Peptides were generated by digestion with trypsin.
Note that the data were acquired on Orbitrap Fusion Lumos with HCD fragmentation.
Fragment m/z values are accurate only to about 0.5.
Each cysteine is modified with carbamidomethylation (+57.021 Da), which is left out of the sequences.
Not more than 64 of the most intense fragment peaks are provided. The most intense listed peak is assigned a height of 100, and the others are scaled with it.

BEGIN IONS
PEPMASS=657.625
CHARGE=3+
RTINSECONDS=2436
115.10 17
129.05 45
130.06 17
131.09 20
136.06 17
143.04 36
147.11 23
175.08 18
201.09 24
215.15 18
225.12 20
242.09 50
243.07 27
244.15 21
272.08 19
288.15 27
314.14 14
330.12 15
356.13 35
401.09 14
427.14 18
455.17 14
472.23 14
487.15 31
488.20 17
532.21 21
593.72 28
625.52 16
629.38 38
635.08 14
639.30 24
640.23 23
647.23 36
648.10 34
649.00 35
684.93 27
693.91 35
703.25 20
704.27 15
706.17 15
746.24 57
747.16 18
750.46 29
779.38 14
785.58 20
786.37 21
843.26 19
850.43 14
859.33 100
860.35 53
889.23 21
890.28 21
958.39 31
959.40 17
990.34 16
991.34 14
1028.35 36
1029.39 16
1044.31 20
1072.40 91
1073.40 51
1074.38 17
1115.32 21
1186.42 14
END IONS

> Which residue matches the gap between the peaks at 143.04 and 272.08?
The separation is 129.04, consistent with glutamate (E) at residue mass 129.04.

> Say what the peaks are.
147.11 (y1) | 635.08 (y5) | 706.17 (y6) | 843.26 (y7) | 1044.31 (y9) | 1115.32 (y10) | 1186.42 (y11) | 593.72 (y11^2) | 629.38 (y12^2) | 693.91 (y13^2) | 750.46 (y14^2) | 850.43 (y16^2) | 143.04 (b2) | 272.08 (b3) | 401.09 (b4) | 472.23 (b5) | 129.05 (y1-H2O) | 684.93 (y13-H2O^2) | 115.10 (a2)

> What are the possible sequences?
{"AAEEALEAAASNHADDEEK": "confident"}

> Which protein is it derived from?
T-complex protein 1 subunit beta (A0A913XD81), residues 134 to 152.

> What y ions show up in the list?
y1, y5, y6, y7, y9, y10, y11, y12, y13, y14 and y16.

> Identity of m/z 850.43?
The ion at m/z 850.43 is y16^2, corresponding to the last 16 residues (EALEAAASNHADDEEK), charge 2+.